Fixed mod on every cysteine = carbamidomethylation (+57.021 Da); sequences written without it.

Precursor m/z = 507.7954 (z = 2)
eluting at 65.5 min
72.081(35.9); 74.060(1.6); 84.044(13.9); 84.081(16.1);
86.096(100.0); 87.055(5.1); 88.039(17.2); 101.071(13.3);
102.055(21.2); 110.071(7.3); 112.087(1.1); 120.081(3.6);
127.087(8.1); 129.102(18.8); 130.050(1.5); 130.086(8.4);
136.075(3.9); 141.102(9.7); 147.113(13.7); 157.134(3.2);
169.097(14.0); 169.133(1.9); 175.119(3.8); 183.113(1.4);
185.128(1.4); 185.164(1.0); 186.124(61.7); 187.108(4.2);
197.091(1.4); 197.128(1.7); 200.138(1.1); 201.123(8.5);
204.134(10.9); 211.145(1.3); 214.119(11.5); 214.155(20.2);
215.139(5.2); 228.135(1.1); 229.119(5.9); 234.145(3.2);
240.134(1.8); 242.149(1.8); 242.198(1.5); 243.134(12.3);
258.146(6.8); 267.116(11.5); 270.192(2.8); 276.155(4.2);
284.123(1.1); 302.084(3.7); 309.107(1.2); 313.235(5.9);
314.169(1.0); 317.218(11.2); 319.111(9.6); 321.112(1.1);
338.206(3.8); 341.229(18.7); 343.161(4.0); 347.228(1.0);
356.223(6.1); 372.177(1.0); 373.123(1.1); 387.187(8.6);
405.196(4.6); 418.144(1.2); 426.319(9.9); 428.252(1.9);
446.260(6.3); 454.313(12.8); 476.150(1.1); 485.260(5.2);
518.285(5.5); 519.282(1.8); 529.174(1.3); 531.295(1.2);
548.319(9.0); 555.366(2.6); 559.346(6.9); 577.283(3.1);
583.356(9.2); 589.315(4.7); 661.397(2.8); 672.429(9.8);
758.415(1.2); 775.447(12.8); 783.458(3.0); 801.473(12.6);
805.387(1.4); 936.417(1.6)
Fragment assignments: 72.081 is imm V, 84.044 is imm E-H2O, 84.081 is imm K-NH3, 86.096 is imm L/I, 87.055 is a1, 102.055 is imm E, 129.102 is y1-H2O, 130.086 is y1-NH3, 147.113 is y1, 186.124 is a2, 187.108 is y2-NH3, 197.091 is b2-NH3, 201.123 is internal VE-CO, 204.134 is y2, 214.119 is b2, 215.139 is internal EL-CO, 229.119 is internal VE, 243.134 is internal EL, 317.218 is y3, 343.161 is b3, 428.252 is y4-H2O, 446.260 is y4, 485.260 is internal ELLE, 559.346 is y5, 672.429 is y6, 783.458 is y7-H2O, 801.473 is y7
Best hit: NVELLELGK 0.99
Modified residues: none | Molecular formula: C45H79N11O15 | Matched intensity: 58% | Stretches of unproven order: N1-V2

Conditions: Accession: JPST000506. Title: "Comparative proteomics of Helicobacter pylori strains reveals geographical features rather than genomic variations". The sample was digested using trypsin.